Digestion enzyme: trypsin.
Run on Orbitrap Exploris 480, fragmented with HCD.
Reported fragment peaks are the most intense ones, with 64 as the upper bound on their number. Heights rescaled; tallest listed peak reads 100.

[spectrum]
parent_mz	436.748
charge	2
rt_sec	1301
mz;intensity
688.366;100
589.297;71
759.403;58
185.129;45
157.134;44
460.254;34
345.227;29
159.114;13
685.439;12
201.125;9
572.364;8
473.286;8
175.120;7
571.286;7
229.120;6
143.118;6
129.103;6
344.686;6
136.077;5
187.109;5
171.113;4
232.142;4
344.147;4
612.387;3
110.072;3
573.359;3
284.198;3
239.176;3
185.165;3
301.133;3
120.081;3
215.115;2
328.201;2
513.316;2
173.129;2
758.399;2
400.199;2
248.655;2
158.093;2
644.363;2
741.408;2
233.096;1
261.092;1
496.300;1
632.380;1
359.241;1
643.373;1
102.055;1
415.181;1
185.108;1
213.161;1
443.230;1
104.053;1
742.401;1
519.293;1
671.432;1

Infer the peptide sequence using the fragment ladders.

The 2+ precursor at m/z 436.748 corresponds to a neutral mass of 871.481 Da.

Stepping through the y ions from the C-terminus, beginning from water plus a proton (19.018):
y1 175.120: +156.102 = R
y2 232.142: +57.022 = G
y3 345.227: +113.085 = L/I
y4 460.254: +115.027 = D
y5 589.297: +129.043 = E
y6 688.366: +99.069 = V
y7 759.403: +71.037 = A
Last y ion to MH+: 113.09 = L/I

For the b series, read from the N-terminus and start from a proton (1.007):
b2 185.129: +184.122 = a gap that could be A + L/I
b3 284.198: +99.069 = V

Assigned peptide LAVEDLGR, theoretical mass 871.476 Da. The steps do not tell L from I, so the letters chosen there are not shown by the ladders.

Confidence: 0.99
Explained peaks: 175.120 [y1], 232.142 [y2], 345.227 [y3], 460.254 [y4], 589.297 [y5], 688.366 [y6], 344.686 [y6++], 759.403 [y7], 185.129 [b2], 284.198 [b3], 158.093 [y1-NH3], 215.115 [y2-NH3], 328.201 [y3-NH3], 443.230 [y4-NH3], 571.286 [y5-H2O], 157.134 [a2], 143.118 [internal AV-CO], 171.113 [internal AV], 201.125 [internal VE-CO], 229.120 [internal VE], 344.147 [internal VED], 415.181 [internal AVED], 102.055 [imm. E]